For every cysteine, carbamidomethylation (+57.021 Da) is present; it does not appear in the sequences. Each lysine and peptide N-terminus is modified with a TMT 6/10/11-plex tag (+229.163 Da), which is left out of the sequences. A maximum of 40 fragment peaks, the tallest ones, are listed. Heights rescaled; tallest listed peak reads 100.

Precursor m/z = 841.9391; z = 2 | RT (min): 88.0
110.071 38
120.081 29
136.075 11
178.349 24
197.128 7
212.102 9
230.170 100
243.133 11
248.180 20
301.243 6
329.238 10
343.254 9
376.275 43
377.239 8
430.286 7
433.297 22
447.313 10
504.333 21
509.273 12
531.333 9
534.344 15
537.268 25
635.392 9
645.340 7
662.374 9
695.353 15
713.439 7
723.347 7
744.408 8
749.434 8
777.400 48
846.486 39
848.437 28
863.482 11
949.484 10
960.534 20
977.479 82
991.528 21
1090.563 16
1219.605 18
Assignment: FCWPPFDQK
How sure: 0.99
Modifications: only the fixed ones; Chemical formula: C75[13C]8H117N15[15N]2O18S; Calculated mass: 1681.8692 Da; Error: -3.3 ppm; Bonds covered: 6 of 8; From protein: HAUS augmin-like complex subunit 6 (HAUS6, Q7Z4H7); Protein positions: 76-84; Measured neutral mass: 1681.864 Da
Annotated peaks: y1 (376.275), y2 (504.333), y5 (863.482), y6 (960.534), b1 (377.239), b2 (537.268), b3 (723.347), a2 (509.273), a3 (695.353), immonium F (120.081), cleaved tag (230.170)

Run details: The study covers Homo sapiens and Mus musculus. Experimental condition: material: patient-derived xenograft tumor; clinical group: ER-positive breast cancer; fraction: 04. The digest was prepared with trypsin. These are HCD spectra acquired on LTQ Orbitrap.